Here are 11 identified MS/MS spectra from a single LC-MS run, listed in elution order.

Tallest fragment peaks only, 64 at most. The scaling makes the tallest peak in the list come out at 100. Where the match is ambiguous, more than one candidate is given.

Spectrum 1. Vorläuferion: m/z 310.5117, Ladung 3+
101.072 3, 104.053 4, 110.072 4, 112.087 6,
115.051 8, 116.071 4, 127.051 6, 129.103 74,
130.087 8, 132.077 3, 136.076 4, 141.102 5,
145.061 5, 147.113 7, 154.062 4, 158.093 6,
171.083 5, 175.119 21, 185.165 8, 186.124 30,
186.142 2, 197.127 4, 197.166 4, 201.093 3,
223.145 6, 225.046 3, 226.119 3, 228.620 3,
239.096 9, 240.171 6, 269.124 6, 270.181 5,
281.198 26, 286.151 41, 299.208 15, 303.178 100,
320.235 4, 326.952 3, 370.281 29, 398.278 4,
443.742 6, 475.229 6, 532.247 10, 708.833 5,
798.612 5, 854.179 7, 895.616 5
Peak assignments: y_1 +R 175.12 | y_2 +Q 303.18 | y_4 +GD 475.23 | y_5 +G 532.25 | b_2 +GK 186.12 | b_3 +L 299.21 | b_4 +V 398.28 | y_1-NH3 158.09 | y_2-NH3 286.15 | y_3-NH3++ 201.09 | b_3-H2O 281.20 | b_3-H2O++ 141.10 | a_4 370.28 | int. GG 115.05 | int. LVG 270.18 | immonium Q 101.07 | immonium R-NH3 112.09
What it could be:
1. GKLVGGDQR, probability 99%
Elemental formula: C38H68N14O13
Backbone bonds with an ion: 6 of 8

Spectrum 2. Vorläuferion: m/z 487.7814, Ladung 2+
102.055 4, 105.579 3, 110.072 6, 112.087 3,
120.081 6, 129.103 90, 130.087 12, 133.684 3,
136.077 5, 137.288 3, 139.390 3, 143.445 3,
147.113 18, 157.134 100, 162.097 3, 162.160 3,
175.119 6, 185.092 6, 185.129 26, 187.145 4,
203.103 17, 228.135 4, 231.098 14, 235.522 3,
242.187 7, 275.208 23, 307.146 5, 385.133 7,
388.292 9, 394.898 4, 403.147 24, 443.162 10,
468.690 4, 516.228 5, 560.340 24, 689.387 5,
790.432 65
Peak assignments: y_1 +K 147.11 | y_2 +K 275.21 | y_3 +I 388.29 | y_5 +GD 560.34 | y_6 +E 689.39 | y_7 +T 790.43 | b_2 +AL 185.13 | y_1-H2O 129.10 | y_1-NH3 130.09 | a_2 157.13 | int. TE-CO 203.10 | int. TE 231.10 | int. IK 242.19 | int. TEGD 403.15 | immonium E 102.06
What it could be:
1. ALTEGDIKK, probability 99%
Elemental formula: C42H75N11O15
Backbone bonds with an ion: 6 of 8

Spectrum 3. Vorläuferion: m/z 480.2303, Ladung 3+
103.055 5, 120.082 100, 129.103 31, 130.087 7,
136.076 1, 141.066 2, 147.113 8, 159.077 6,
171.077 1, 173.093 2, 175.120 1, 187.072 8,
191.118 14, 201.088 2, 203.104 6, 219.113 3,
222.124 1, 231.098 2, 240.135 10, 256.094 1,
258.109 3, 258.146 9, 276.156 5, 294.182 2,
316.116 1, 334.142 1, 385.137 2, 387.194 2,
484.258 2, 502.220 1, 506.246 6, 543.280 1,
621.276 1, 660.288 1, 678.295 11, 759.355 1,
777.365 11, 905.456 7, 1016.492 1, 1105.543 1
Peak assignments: y_1 +K 147.11 | y_2 +E 276.16 | y_3++ +E 203.10 | y_4 +T 506.25 | y_5 +D 621.28 | y_6 +G 678.30 | y_7 +V 777.37 | y_8 +K 905.46 | y_10 +AE 1105.54 | b_2 +FA 219.11 | b_3 +D 334.14 | y_1-H2O 129.10 | y_1-NH3 130.09 | y_2-H2O 258.15 | y_3-H2O 387.19 | y_6-H2O 660.29 | y_7-H2O 759.36 | y_9-H2O 1016.49 | a_2 191.12 | int. AD-CO 159.08 | int. AE-CO 173.09 | int. AD 187.07 | int. AE 201.09 | int. TE 231.10 | int. ADA 258.11 | int. DAE 316.12 | immonium F 120.08
What it could be:
1. FADAEKVGDTEEK, probability 99%
Elemental formula: C61H95N15O25
Backbone bonds with an ion: 10 of 12

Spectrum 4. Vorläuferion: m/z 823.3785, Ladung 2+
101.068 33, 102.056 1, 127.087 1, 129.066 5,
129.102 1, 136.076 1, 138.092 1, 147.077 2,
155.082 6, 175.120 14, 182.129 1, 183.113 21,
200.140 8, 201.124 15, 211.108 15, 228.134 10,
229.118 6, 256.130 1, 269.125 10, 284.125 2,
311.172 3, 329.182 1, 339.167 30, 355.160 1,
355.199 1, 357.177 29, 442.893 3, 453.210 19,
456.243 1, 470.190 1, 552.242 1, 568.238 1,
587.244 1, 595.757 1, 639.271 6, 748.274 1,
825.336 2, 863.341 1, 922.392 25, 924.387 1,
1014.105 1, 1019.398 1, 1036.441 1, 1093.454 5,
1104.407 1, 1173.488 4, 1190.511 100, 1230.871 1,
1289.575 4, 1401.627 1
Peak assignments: y_1 +R 175.12 | y_3 +YD 453.21 | y_4 +D 568.24 | y_5 +A 639.27 | y_7 +GE 825.34 | y_8 +P 922.39 | y_9 +N 1036.44 | y_10 +G 1093.45 | y_11 +P 1190.51 | y_11++ 595.76 | y_12 +V 1289.58 | b_2 +EV 229.12 | b_3 +Q 357.18 | b_4 +V 456.24 | y_9-NH3 1019.40 | y_11-NH3 1173.49 | y_11-NH3++ 587.24 | b_2-H2O 211.11 | b_3-H2O 339.17 | a_1 102.06 | a_2 201.12 | a_3 329.18 | int. PG-CO 127.09 | int. PG 155.08 | int. VQ-CO 200.14 | int. VQ 228.13 | int. PGN 269.13 | int. PGE 284.13 | int. PGEA 355.16 | int. PGEAD 470.19 | int. PGNPGE 552.24 | immonium Y 136.08
What it could be:
1. EVQVPGNPGEADYDR, probability 99%
Elemental formula: C69H104N20O27
Backbone bonds with an ion: 11 of 14

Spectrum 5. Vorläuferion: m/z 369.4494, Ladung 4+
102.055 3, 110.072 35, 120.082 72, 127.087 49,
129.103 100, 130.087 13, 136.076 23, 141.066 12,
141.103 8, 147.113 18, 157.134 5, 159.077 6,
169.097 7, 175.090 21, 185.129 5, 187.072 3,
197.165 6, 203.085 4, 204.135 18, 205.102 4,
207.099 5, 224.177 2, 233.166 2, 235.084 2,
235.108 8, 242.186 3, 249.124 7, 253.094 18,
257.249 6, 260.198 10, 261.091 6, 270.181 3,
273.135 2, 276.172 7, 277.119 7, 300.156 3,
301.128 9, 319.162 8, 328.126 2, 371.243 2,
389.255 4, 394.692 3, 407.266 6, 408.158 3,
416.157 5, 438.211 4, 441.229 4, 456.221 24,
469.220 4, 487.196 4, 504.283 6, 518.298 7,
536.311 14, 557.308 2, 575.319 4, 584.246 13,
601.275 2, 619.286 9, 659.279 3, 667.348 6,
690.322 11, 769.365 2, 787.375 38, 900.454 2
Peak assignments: y_1 +K 147.11 | y_2 +G 204.14 | y_3 +D 319.16 | y_4 +H 456.22 | y_5 +Y 619.29 | y_5+++ 207.10 | y_6 +A 690.32 | y_7 +P 787.38 | y_8 +L 900.45 | b_2 +IA 185.13 | b_3 +D 300.16 | b_5 +FK 575.32 | y_1-H2O 129.10 | y_1-NH3 130.09 | y_4-H2O 438.21 | y_5-H2O 601.28 | y_7-H2O 769.37 | b_5-H2O 557.31 | a_2 157.13 | int. PA-CO 141.10 | int. AD-CO 159.08 | int. PA 169.10 | int. AD 187.07 | int. AY 235.11 | int. KL 242.19 | int. HD 253.09 | int. YH-CO 273.14 | int. FK 276.17 | int. YH 301.13 | int. FKL 389.26 | int. YHD 416.16 | int. PAYH 469.22 | int. AYHD 487.20 | int. DFKL 504.28 | int. PAYHD 584.25 | immonium H 110.07 | immonium F 120.08 | immonium Y 136.08
What it could be:
1. IADFKLPAYHDGK, probability 99%
Elemental formula: C69H103N17O19
Backbone bonds with an ion: 10 of 12

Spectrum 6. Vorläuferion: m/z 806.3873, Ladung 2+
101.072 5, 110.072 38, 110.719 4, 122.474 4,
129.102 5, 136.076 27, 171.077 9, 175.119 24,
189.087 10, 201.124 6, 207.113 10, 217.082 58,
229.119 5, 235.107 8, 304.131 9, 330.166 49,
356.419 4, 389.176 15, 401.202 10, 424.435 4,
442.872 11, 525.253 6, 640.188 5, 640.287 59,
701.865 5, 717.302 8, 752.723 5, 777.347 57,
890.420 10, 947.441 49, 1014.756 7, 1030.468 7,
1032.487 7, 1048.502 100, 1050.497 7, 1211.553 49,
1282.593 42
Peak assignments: y_1 +R 175.12 | y_5 640.29 | y_6 +H 777.35 | y_7 +I 890.42 | y_8 +G 947.44 | y_9 +T 1048.50 | y_10 +Y 1211.55 | y_11 +A 1282.59 | b_2 +TD 217.08 | b_3 +I 330.17 | b_4 +A 401.20 | a_2 189.09 | int. DI-CO 201.12 | int. AY-CO 207.11 | int. DI 229.12 | int. AY 235.11 | immonium H 110.07 | immonium Y 136.08
What it could be:
1. TDIAYTGIHGNYMR, probability 99%
Elemental formula: C70H106N20O22S
Backbone bonds with an ion: 9 of 13

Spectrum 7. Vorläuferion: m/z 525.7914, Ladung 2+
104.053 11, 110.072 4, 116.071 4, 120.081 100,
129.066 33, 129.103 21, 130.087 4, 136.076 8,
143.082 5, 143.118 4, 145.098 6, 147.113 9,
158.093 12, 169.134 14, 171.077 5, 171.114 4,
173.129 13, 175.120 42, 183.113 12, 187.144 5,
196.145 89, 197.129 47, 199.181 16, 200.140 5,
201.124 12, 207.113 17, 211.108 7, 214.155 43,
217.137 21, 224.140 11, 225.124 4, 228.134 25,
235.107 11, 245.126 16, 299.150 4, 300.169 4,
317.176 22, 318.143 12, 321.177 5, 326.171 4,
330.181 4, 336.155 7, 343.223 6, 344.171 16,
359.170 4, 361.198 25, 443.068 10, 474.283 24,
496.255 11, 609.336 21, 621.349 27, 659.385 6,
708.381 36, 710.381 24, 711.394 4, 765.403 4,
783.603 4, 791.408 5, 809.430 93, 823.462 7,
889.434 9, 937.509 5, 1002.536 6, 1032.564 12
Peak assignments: y_1 +R 175.12 | y_2 +W 361.20 | y_3 +I 474.28 | y_4 +F 621.35 | y_5 +S 708.38 | y_6 +T 809.43 | y_1-NH3 158.09 | y_2-NH3 344.17 | b_2-H2O 224.14 | b_2-NH3 225.12 | b_3-NH3 326.17 | a_2 214.16 | int. SF-CO 207.11 | int. SF 235.11 | int. IW 300.17 | int. TSF-H2O 318.14 | int. TSF 336.16 | immonium F 120.08
What it could be:
1. QITSFIWR, probability 99%
Elemental formula: C50H75N13O12
Backbone bonds with an ion: 6 of 7

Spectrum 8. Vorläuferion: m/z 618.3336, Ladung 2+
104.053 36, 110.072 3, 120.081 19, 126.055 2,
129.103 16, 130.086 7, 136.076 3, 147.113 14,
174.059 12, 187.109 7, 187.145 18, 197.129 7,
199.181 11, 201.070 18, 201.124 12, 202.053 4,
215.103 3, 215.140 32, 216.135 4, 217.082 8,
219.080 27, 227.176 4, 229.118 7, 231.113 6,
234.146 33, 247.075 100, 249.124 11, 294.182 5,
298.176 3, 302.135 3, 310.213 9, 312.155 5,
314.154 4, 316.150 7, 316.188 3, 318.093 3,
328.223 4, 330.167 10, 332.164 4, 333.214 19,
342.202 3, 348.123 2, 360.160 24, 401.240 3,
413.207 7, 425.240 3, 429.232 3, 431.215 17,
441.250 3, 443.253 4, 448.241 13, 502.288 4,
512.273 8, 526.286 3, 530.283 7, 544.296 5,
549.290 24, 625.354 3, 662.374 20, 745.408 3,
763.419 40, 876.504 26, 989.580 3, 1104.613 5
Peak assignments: y_1 +K 147.11 | y_2 +S 234.15 | y_3 +V 333.21 | y_4 +D 448.24 | y_5 +T 549.29 | y_6 +L 662.37 | y_7 +T 763.42 | y_8 +L 876.50 | y_10 +DI 1104.61 | b_2 +MD 247.08 | b_3 +I 360.16 | y_1-H2O 129.10 | y_1-NH3 130.09 | y_2-H2O 216.14 | y_3-NH3 316.19 | y_4-NH3 431.22 | y_7-H2O 745.41 | y_10-NH3++ 544.30 | a_2 219.08 | a_3 332.16 | int. VS 187.11 | int. LT-CO 187.15 | int. LT-H2O 197.13 | int. IL-CO 199.18 | int. DI-CO 201.12 | int. DV 215.10 | int. LT 215.14 | int. TD 217.08 | int. IL 227.18 | int. DI 229.12 | int. DVS 302.14 | int. ILT-H2O 310.21 | int. LTD-H2O 312.16 | int. TDV 316.15 | int. ILT 328.22 | int. LTD 330.17 | int. DIL 342.20 | int. LTDV 429.23 | int. DILT 443.25 | immonium M 104.05
What it could be:
1. MDILTLTDVSK, probability 99%
Elemental formula: C53H94N12O19S
Backbone bonds with an ion: 10 of 10

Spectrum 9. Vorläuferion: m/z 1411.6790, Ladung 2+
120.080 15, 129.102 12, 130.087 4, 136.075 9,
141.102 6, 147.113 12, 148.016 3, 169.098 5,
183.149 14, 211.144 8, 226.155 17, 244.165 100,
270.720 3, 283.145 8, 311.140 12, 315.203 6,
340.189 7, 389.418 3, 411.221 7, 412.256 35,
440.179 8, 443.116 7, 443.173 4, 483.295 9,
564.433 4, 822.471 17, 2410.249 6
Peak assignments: y_1 +K 147.11 | y_2 +P 244.17 | y_3 +A 315.20 | y_4 +P 412.26 | y_5 +A 483.30 | y_8 +PIE 822.47 | b_2 +FY 311.14 | b_3 +E 440.18 | y_1-H2O 129.10 | y_1-NH3 130.09 | y_2-H2O 226.16 | a_2 283.15 | int. AP-CO 141.10 | int. AP 169.10 | int. LP-CO 183.15 | int. LP 211.14 | int. PIE 340.19 | int. PIEA 411.22 | immonium F 120.08 | immonium Y 136.08
What it could be:
1. FYEYIYDRDSQMEFLPIEAPAPK, probability 90%
Elemental formula: C132H188N28O39S
Backbone bonds with an ion: 8 of 22

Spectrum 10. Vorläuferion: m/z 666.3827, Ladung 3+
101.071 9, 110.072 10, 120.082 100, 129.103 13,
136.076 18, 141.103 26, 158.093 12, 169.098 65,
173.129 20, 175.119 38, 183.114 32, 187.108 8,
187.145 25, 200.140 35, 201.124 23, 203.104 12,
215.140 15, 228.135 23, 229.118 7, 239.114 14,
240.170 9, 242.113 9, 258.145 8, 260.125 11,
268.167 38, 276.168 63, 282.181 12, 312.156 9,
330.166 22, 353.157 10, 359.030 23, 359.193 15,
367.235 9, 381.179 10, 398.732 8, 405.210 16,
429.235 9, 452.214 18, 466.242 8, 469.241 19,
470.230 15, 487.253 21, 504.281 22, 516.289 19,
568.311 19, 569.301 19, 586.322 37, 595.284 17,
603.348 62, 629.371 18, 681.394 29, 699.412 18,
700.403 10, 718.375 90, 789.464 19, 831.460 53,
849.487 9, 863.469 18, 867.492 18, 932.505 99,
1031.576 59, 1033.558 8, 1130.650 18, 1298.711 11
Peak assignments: y_1 +R 175.12 | y_2 +T 276.17 | y_3 +E 405.21 | y_4 +V 504.28 | y_5 +V 603.35 | y_6 +D 718.38 | y_7 +L 831.46 | y_8 +T 932.51 | y_9 +V 1031.58 | y_9++ 516.29 | y_10 +V 1130.65 | b_2 +QV 228.14 | b_5 +TSA 487.25 | b_6 +V 586.32 | b_7 +L 699.41 | b_9 +PA 867.49 | y_1-NH3 158.09 | b_3-NH3 312.16 | b_5-H2O 469.24 | b_5-NH3 470.23 | b_6-H2O 568.31 | b_6-NH3 569.30 | b_7-H2O 681.39 | b_9-H2O 849.49 | a_1 101.07 | a_2 200.14 | int. PA-CO 141.10 | int. PA 169.10 | int. VT-CO 173.13 | int. VT-H2O 183.11 | int. TL-CO 187.15 | int. VT 201.12 | int. TL 215.14 | int. LD 229.12 | int. TSA-H2O 242.11 | int. SAV 258.15 | int. TSA 260.13 | int. PAV 268.17 | int. LPA 282.18 | int. TLD 330.17 | int. VTSA 359.19 | int. PAVV 367.24 | int. VTLD 429.24
What it could be:
1. QVTSAVLPAVVTLDVVETR, probability 99%
Elemental formula: C88H153N23O29
Backbone bonds with an ion: 14 of 18
Probably co-isolated: THNLEPYFESFINNLR (3+, m/z 665.33): b_2 239.11 | b_3 353.16 | b_4 466.24 | b_5 595.28 | y_5 629.37

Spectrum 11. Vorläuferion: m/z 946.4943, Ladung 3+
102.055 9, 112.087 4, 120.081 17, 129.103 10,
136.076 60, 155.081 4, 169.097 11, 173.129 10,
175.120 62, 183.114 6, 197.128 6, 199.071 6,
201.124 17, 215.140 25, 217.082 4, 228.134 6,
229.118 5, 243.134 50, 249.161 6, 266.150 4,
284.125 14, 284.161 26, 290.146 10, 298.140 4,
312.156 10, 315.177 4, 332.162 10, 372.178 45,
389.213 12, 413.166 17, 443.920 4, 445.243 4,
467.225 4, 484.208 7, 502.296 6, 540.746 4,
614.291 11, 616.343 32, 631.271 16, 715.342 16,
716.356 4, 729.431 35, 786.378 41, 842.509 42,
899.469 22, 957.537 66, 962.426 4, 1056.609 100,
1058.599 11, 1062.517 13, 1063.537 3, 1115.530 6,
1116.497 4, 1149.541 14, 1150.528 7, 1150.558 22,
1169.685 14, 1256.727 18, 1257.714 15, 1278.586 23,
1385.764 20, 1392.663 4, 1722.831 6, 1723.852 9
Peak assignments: y_1 +R 175.12 | y_2 +D 290.15 | y_3 +V 389.21 | y_5 +NL 616.34 | y_6 +L 729.43 | y_7 +I 842.51 | y_8 +D 957.54 | y_9 +V 1056.61 | y_10 +I 1169.69 | y_11 +S 1256.73 | y_12 +E 1385.76 | b_2 +LS 201.12 | b_5 +TLS 502.30 | b_2-H2O 183.11 | b_3-H2O 284.16 | b_11-H2O 1150.53 | b_13-H2O 1278.59 | a_2 173.13 | int. TL-H2O 197.13 | int. SE-H2O 199.07 | int. TL 215.14 | int. SE 217.08 | int. LN 228.13 | int. VE 229.12 | immonium E 102.06 | immonium R-NH3 112.09 | immonium Y 136.08
What it could be:
1. LSTLSSEDYTAAGGVESIVDILNLVDR, probability 90%
Elemental formula: C122H201N31O46
Backbone bonds with an ion: 13 of 26
Probably co-isolated: LEEIPGEEAFPAYLESYIATFYER (3+, m/z 946.46): b_2 243.13 | b_3 372.18 | y_3 467.23 | y_4 614.29 | y_5 715.34 | y_6 786.38 | y_7 899.47 | b_10 1115.53 | y_14 1722.83

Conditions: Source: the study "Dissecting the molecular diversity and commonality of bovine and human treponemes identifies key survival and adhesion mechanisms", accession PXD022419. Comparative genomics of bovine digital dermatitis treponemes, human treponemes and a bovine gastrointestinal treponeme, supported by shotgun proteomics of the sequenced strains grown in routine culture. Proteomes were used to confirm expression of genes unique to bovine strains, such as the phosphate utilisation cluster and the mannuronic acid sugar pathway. Sample details: material: cell pellet. Digestion: trypsin. The instrument used was Q Exactive.